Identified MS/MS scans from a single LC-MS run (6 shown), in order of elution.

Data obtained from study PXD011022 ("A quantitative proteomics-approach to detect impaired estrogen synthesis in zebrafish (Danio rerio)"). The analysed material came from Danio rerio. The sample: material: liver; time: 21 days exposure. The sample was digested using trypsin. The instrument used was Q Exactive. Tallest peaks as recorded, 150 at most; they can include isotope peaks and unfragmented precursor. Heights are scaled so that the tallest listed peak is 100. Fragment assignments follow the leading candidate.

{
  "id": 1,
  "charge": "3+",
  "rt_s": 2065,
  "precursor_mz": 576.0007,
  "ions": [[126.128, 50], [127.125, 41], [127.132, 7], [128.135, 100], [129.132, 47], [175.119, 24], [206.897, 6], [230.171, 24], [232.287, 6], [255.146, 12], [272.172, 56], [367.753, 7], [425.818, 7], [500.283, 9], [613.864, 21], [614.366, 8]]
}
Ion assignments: 175.119 [y1 +R], 272.172 [y2 +P], 500.283 [y4 +VE], 367.753 [b2^2 +(tmt)-K(tmt)F], 613.864 [b6^2], 255.146 [y2-NH3], 230.171 [whole tag], 126.128 [reporter ion], 127.125 [reporter ion], 127.132 [reporter ion], 128.135 [reporter ion], 129.132 [reporter ion], 614.366 [b6^2 M+1]
Rank 1: (tmt)-K(tmt)FIYTDVEPR
Posterior probability: 90%
Elemental formula: C75[13C]8H130N16[15N]2O21; Monoisotopic mass: 1724.9867 Da; Protein match: Glyoxylate reductase/hydroxypyruvate reductase (grhprb, F1QYH7); Stretches of unproven order: K1-F2, I3-D6, V7-E8

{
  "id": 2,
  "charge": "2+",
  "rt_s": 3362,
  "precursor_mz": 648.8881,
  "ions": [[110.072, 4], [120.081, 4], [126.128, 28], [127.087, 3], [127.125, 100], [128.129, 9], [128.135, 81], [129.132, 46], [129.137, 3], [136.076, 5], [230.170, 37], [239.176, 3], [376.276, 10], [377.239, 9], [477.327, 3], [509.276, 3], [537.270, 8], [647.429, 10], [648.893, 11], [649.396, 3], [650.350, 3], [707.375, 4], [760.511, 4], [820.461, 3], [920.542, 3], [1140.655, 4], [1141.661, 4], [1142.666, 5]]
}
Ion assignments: 376.276 [y1 +K(tmt)], 477.327 [y2 +T], 760.511 [y5 +IGL], 920.542 [y6 +C(cam)], 377.239 [b1 +(tmt)-F], 537.270 [b2 +C(cam)], 707.375 [b4 +IG], 820.461 [b5 +L], 509.276 [a2], 648.893 [parent^2], 120.081 [imm F], 230.170 [whole tag], 126.128 [reporter ion], 127.125 [reporter ion], 128.129 [reporter ion], 128.135 [reporter ion], 129.132 [reporter ion], 129.137 [reporter ion], 649.396 [parent^2 M+1]
Rank 1: (tmt)-FC(cam)IGLTK(tmt)
Posterior probability: 99%
Elemental formula: C54[13C]8H103N11[15N]2O14S; Monoisotopic mass: 1295.7677 Da; Protein match: creatine kinase (ckba, A0A8M6Z2B4); Stretches of unproven order: I3-G4

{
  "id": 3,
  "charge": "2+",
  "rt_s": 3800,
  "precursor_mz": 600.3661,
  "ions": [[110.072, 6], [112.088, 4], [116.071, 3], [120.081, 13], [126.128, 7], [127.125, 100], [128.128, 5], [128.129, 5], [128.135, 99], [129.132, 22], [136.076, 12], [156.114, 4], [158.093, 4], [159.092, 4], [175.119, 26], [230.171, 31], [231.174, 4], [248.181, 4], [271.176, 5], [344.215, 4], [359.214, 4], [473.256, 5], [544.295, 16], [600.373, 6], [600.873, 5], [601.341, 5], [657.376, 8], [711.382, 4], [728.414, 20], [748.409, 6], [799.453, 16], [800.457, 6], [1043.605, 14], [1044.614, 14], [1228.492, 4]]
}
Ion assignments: 175.119 [y1 +R], 344.215 [b1 +(tmt)-N], 473.256 [b2 +E], 544.295 [b3 +A], 657.376 [b4 +L], 728.414 [b5 +A], 799.453 [b6 +A], 158.093 [y1-NH3], 271.176 [y2-NH3], 711.382 [b5-NH3], 600.373 [parent^2], 112.088 [imm R-NH3], 230.171 [whole tag], 126.128 [reporter ion], 127.125 [reporter ion], 128.128 [reporter ion], 128.129 [reporter ion], 128.135 [reporter ion], 129.132 [reporter ion], 231.174 [whole tag M+1], 600.873 [parent^2 M+1], 800.457 [b6 M+1]
Rank 1: (tmt)-NEALAALLR
Posterior probability: 99%
Elemental formula: C50[13C]4H95N14[15N]O15; Monoisotopic mass: 1198.7237 Da; Protein match: Plastin-3 (pls3, Q6DG81); Stretches of unproven order: none

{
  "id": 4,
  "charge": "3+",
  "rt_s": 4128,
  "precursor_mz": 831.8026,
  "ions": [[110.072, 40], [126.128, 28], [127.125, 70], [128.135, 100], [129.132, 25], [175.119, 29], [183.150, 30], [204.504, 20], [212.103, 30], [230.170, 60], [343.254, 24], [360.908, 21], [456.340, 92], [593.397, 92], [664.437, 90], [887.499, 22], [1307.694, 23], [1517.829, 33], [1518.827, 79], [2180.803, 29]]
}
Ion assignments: 175.119 [y1 +R], 887.499 [y8], 1307.694 [y12], 1517.829 [y14 +PI], 343.254 [b1 +(tmt)-I], 456.340 [b2 +I], 593.397 [b3 +H], 664.437 [b4 +A], 212.103 [internal PN], 110.072 [imm H], 230.170 [whole tag], 126.128 [reporter ion], 127.125 [reporter ion], 128.135 [reporter ion], 129.132 [reporter ion]
Rank 1: (tmt)-IIHAPNTPISGIYSQAVLVDR
Posterior probability: 90%
Elemental formula: C110[13C]4H186N29[15N]O32; Monoisotopic mass: 2492.3954 Da; Protein match: 2-iminobutanoate/2-iminopropanoate deaminase (rida, Q3B7E4); Stretches of unproven order: P5-T7, P8-I9, S10-Y13, S14-D20

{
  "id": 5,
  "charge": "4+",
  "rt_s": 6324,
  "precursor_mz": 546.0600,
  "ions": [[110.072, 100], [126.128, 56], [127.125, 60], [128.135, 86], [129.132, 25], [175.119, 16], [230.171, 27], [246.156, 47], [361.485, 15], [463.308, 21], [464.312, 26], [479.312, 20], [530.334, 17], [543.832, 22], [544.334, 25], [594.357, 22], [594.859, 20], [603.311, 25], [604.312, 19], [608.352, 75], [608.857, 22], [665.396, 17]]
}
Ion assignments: 175.119 [y1 +R], 246.156 [y2 +A], 603.311 [y5 +DLE], 479.312 [b4^2], 543.832 [b5^2 +E], 608.352 [b6^2 +E], 110.072 [imm H], 230.171 [whole tag], 126.128 [reporter ion], 127.125 [reporter ion], 128.135 [reporter ion], 129.132 [reporter ion], 544.334 [b5^2 M+1], 604.312 [y5 M+1], 608.857 [b6^2 M+1]
Rank 1: (tmt)-K(tmt)QELEEILHDLEAR
Posterior probability: 90%
Elemental formula: C90[13C]8H163N23[15N]2O30; Monoisotopic mass: 2180.2207 Da; Protein match: Myosin-9 isoform X1 (myh9b, A0AC58J082); Stretches of unproven order: K1-L4, I7-H9, D10-E12

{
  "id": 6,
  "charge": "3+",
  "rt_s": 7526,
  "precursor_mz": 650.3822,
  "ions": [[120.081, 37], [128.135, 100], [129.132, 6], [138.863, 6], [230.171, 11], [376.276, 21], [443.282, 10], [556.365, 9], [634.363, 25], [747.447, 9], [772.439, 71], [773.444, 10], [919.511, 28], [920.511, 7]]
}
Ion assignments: 376.276 [y1 +K(tmt)], 634.363 [y3 +EE], 747.447 [y4 +L], 443.282 [b2 +(tmt)-NV], 556.365 [b3 +L], 772.439 [b5 +TD], 919.511 [b6 +F], 120.081 [imm F], 230.171 [whole tag], 128.135 [reporter ion], 129.132 [reporter ion], 773.444 [b5 M+1], 920.511 [b6 M+1]
Rank 1: (tmt)-NVLTDFLAVLEEK(tmt)
Posterior probability: 99%
Elemental formula: C84[13C]8H151N17[15N]2O26; Monoisotopic mass: 1948.1287 Da; Protein match: Receptor expression-enhancing protein (zgc:101744, B0S784); Stretches of unproven order: N1-V2, T4-D5, L7-V9